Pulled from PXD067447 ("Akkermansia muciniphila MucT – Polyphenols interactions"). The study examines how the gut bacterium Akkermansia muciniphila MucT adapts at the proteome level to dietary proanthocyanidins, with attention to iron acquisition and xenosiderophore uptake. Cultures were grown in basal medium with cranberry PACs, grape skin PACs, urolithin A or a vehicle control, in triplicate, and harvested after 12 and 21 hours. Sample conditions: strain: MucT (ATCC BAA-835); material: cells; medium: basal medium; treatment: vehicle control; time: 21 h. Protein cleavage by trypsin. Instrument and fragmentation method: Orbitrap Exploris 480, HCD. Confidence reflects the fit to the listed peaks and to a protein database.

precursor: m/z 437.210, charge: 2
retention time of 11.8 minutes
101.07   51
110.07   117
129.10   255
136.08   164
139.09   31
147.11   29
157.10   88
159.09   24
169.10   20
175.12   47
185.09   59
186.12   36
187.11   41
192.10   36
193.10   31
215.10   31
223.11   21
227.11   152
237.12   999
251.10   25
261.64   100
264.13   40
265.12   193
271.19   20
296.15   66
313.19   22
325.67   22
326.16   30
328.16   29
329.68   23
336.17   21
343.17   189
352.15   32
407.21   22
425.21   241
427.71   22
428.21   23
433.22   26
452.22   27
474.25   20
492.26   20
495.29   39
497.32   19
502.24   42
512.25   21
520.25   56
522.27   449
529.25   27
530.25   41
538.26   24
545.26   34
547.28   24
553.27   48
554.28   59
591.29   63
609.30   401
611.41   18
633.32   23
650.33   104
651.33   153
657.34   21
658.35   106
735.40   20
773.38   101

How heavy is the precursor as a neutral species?
It is 872.405 Da, since (m/z − 1.00728) × 2 gives that value.

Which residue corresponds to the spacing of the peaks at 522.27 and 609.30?
Here the gap is 87.03, a match for serine (S) with its residue mass of 87.03.

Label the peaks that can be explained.
227.11 -> y2 +HA; 328.16 -> y3 +T; 425.21 -> y4 +P; 522.27 -> y5 +P; 261.64 -> y5++; 609.30 -> y6 +S; 265.12 -> b2 +TY; 352.15 -> b3 +S; 407.21 -> y4-H2O; 591.29 -> y6-H2O; 296.15 -> y6-H2O++; 237.12 -> a2; 428.21 -> precursor-H2O++; 157.10 -> int. SP-CO; 185.09 -> int. SP; 223.11 -> int. YS-CO; 251.10 -> int. YS; 336.17 -> int. PTH; 433.22 -> int. PPTH; 110.07 -> immonium H; 136.08 -> immonium Y

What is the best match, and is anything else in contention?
{"TYSPPTHA": "very strong"}
Likely interfering peptide: RADWKPTYNR [z=3] - 175.12 -> y1; 343.17 -> b3; 452.22 -> y3; 529.25 -> b4; 553.27 -> y4; 650.33 -> y5; 657.34 -> b5